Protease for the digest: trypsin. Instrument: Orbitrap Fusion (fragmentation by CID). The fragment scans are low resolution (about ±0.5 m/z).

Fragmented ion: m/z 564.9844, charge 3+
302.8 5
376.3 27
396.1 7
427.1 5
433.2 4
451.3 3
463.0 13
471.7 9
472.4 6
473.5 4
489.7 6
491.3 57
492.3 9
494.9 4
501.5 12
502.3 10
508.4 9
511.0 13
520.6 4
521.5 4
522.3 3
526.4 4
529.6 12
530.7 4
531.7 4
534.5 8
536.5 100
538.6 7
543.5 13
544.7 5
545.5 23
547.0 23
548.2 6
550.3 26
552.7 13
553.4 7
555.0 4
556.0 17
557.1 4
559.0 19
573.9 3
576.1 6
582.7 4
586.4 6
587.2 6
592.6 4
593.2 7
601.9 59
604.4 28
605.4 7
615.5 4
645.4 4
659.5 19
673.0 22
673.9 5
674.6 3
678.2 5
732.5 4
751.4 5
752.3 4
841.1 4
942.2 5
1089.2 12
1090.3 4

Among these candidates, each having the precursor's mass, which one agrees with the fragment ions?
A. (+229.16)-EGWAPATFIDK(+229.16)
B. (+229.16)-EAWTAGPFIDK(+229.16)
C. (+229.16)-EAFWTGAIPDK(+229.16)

Pick A, (+229.16)-EGWAPATFIDK(+229.16).

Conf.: near certain
Interpreted peaks: y2 at 491.3; y3 at 604.4; y4 at 751.4; y7(2+) at 511.0; b4 at 673.0; b7 at 942.2; b7(2+) at 471.7; b8 at 1089.2; b8(2+) at 545.5; b9(2+) at 601.9; b10(2+) at 659.5; b8-18(2+) at 536.5; y4(2+) or y1 at 376.3; prec-18(3+) at 559.0; y2 isotope at 492.3; y3 isotope at 605.4; b4 isotope at 673.9; b8 isotope at 1090.3